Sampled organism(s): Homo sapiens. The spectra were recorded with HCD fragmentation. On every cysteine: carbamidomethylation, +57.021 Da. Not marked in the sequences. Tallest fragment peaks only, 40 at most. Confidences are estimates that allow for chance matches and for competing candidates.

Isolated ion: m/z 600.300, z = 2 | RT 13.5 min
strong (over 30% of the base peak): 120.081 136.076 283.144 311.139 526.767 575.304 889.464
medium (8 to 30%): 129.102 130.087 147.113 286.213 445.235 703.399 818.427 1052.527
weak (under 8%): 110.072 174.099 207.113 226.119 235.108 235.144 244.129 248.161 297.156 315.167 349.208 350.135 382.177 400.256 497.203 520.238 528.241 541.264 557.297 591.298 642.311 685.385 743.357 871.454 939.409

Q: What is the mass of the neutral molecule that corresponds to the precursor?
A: From (m/z − 1.00728) × 2 we get 1198.585 Da.

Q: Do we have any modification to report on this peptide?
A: No, none.

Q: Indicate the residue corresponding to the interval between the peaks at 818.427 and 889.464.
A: The gap amounts to 71.037; the matching residue is alanine (A) at residue mass 71.037.

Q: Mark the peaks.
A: y1 (147.113) | y2 (248.161) | y3 (349.208) | y5 (575.304) | y6 (703.399) | y7 (818.427) | y8 (889.464) | y8^2 (445.235) | y9 (1052.527) | y9^2 (526.767) | b2 (311.139) | b3 (382.177) | b4 (497.203) | y1-H2O (129.102) | y1-NH3 (130.087) | y5-H2O (557.297) | y6-H2O (685.385) | y8-H2O (871.454) | a2 (283.144) | prec-H2O^2 (591.298) | internal YA-CO (207.113) | internal YA (235.108) | internal DK (244.129) | internal ADK (315.167) | internal YAD (350.135) | F immonium (120.081) | Y immonium (136.076)

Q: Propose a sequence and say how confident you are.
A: FYADKPETTK (99%)

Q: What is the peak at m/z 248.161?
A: The peak at m/z 248.161 is assigned to y2, which represents the last 2 residues (TK), charge 1+.